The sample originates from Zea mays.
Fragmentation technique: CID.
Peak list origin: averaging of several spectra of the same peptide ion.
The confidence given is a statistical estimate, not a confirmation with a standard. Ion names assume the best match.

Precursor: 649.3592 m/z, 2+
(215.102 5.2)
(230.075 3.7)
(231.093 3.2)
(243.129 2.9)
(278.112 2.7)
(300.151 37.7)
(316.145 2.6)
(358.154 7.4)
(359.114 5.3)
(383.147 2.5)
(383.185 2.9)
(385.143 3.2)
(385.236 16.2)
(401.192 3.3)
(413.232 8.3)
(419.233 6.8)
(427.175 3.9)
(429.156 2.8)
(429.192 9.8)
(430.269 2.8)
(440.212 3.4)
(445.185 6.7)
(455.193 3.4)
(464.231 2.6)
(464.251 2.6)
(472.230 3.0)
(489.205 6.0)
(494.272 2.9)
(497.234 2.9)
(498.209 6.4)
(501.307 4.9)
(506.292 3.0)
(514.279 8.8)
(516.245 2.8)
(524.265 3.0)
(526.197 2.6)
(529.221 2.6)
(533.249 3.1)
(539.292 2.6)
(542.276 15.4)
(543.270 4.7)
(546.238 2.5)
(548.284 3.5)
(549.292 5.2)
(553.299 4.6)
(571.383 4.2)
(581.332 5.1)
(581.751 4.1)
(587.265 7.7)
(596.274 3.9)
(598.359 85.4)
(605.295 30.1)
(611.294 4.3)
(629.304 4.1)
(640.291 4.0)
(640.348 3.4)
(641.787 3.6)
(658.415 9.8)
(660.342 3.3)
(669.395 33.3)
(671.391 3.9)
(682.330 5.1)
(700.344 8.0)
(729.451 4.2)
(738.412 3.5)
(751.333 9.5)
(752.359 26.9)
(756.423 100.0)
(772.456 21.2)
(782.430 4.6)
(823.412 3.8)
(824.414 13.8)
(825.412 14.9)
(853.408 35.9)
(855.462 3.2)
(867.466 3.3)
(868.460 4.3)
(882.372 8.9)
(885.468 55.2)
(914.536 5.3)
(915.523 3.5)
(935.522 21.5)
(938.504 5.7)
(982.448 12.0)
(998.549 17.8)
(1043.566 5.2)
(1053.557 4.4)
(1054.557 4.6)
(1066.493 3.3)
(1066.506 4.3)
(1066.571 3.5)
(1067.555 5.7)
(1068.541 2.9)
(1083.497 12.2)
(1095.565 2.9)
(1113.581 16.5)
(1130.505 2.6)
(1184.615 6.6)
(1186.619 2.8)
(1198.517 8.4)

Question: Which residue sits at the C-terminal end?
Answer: R, that is, arginine.

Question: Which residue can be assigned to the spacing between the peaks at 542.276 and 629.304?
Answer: For a gap of 87.028, the match is serine (S), with residue mass 87.032.

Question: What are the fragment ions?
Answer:
243.13  int(LE)
300.15  b3
358.15  int(DLE)
385.24  a4
401.19  int(LESA)
413.23  b4
429.19  int(ADLE)
430.27  y4
445.19  int(DLES)
501.31  y5
514.28  a5
524.27  b5-H2O
542.28  b5
543.27  b5 M+1
548.28  y11-H2O²⁺
581.33  y6-NH3
598.36  y6
611.29  b6-H2O
629.30  b6
640.35  p-H2O²⁺
669.40  y7
682.33  b7-H2O
700.34  b7
738.41  y8-H2O
756.42  y8
867.47  y9-H2O
885.47  y9
998.55  y10
1095.57  y11-H2O
1113.58  y11
1184.62  y12

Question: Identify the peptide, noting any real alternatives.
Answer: {"LADLESAPAALAR": 0.99}

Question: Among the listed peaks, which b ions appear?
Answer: b3, b4, b5, b6 and b7.

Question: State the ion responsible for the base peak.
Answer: The m/z 756.423 peak is y8, meaning the last 8 residues (SAPAALAR), charge 1+.

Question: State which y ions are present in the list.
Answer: y4, y5, y6, y7, y8, y9, y10, y11 and y12.